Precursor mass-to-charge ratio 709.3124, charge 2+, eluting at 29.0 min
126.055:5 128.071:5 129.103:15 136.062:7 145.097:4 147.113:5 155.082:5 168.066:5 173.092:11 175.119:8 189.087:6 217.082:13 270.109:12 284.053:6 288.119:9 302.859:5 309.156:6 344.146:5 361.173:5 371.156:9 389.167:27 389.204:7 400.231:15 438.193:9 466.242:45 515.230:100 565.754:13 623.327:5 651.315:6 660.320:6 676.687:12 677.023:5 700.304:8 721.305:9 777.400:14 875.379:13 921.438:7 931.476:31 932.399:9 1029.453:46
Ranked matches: {"ATDTPGPGPGS(+79.97)PQR": "99%"}
Precursor error: +4.8 ppm
Share of listed intensity explained: 83%
Bonds covered: 8 of 13
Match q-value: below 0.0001
From protein: Voltage-dependent T-type calcium channel subunit alpha-1H (CACNA1H, O95180)
Protein positions: 748-761
Neutral mass: 1416.610 Da
Residues whose order the peaks leave open: A1-T2, P7-G8, P9-S11, P12-Q13
Assignments:
145.097 a2+
155.082 b2-H2O+
173.092 b2+
175.119 y1+
189.087 internal TD-CO
217.082 internal TD
270.109 b3-H2O+
288.119 b3+
309.156 internal PGPG
361.173 a4+
371.156 b4-H2O+
389.167 b4+
389.204 y8-H3PO4++
400.231 y3+
438.193 y8++
466.242 y10-H3PO4++
515.230 y10++
565.754 y11++
623.327 y6-H3PO4+
660.320 prec-H3PO4++
700.304 prec-H2O++
721.305 y6+
777.400 y8-H3PO4+
875.379 y8+
931.476 y10-H3PO4+
932.399 y9+
1029.453 y10+

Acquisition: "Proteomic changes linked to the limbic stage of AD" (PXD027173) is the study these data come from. Sampled organism(s): Homo sapiens. The sample: material: brain tissue, entorhinal cortex; clinical group: Alzheimer's disease (Braak stage III-IV); extract: Fe(III)-IMAC phosphopeptide enrichment. For digestion, trypsin was used. The instrument in this experiment was Q Exactive HF; ions were fragmented by HCD.